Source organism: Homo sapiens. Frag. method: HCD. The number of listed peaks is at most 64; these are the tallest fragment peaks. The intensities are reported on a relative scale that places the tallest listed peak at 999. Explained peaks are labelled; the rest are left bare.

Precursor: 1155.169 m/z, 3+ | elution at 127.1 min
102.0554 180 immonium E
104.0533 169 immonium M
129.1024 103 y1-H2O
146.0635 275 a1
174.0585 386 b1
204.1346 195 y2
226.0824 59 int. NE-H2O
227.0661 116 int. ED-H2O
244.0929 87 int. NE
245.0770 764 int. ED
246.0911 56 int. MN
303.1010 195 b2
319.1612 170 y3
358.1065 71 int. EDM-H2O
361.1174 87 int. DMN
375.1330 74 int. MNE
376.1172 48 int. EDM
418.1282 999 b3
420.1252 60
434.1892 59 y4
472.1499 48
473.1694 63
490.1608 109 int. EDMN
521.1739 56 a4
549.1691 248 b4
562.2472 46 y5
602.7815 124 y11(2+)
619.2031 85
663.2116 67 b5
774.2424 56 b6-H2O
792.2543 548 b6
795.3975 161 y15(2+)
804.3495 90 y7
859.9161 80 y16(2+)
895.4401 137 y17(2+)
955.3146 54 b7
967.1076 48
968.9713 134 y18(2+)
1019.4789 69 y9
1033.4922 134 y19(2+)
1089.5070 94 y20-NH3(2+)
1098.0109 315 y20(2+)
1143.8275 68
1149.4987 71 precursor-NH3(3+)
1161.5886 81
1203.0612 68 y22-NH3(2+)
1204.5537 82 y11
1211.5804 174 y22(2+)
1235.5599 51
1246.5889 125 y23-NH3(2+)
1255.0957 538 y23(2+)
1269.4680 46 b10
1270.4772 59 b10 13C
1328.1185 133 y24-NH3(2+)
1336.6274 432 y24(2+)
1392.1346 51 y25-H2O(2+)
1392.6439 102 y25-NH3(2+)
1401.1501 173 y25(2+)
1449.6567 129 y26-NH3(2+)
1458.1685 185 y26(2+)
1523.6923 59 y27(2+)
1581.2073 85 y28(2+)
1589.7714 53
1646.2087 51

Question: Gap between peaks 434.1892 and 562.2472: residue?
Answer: For a gap of 128.0580, the match is glutamine (Q), with residue mass 128.0586.

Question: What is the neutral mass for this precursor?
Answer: The expression (m/z − 1.00728) × 3 evaluates to 3462.485 Da.

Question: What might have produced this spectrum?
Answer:
1) [Acetyl]-MEDMNEYSNIEEFAEGSKINASKNQQDDGK 0.99

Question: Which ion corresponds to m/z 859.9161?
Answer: The signal at m/z 859.9161 corresponds to y16(2+), namely the last 16 residues (EGSKINASKNQQDDGK), charge 2+.

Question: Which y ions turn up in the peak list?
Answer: y2, y3, y4, y5, y7, y9, y11, y15, y16, y17, y18, y19, y20, y22, y23, y24, y25, y26, y27 and y28.

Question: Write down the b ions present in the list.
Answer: b1, b2, b3, b4, b5, b6, b7 and b10.

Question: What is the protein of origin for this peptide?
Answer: Heterogeneous nuclear ribonucleoprotein D-like (HNRNPDL, O14979), residues 120 to 149.